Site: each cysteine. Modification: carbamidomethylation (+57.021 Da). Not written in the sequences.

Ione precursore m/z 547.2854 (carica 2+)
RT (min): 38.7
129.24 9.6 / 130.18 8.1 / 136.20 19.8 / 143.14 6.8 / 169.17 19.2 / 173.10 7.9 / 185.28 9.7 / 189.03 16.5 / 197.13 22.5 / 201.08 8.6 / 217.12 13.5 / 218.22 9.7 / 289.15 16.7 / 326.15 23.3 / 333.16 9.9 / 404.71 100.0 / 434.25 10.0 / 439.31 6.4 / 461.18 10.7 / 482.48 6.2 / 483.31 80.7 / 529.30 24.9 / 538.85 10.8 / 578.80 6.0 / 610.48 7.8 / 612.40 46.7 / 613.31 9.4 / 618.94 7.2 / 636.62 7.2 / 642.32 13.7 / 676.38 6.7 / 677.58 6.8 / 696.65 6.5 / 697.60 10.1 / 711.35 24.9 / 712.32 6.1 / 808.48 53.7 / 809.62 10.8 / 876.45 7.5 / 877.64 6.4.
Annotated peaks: 173.10 b2, 404.71 y8^2, 461.18 y9^2, 482.48 b5, 483.31 y5, 612.40 y6, 613.31 y6 13C, 711.35 y7, 712.32 y7 13C, 808.48 y8, 809.62 y8 13C
Candidates, best first:
1. GDLPVEPGGPR 99%
Modifications: none | Formula: C47H76N14O16 | Calculated monoisotopic mass: 1092.5564 Da | Matched intensity: 52% | Cleavages seen: 5 of 10 | Observed mass: 1092.556 Da

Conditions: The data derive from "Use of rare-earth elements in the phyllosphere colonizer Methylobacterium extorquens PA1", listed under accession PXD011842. The biological source of the sample is Methylorubrum extorquens PA1. Recorded for this sample: strain: PA1; material: bacterial cells. Cleavage enzyme: trypsin. MS/MS on Orbitrap Fusion, fragmentation by HCD. Fragment m/z values are accurate only to about 0.5.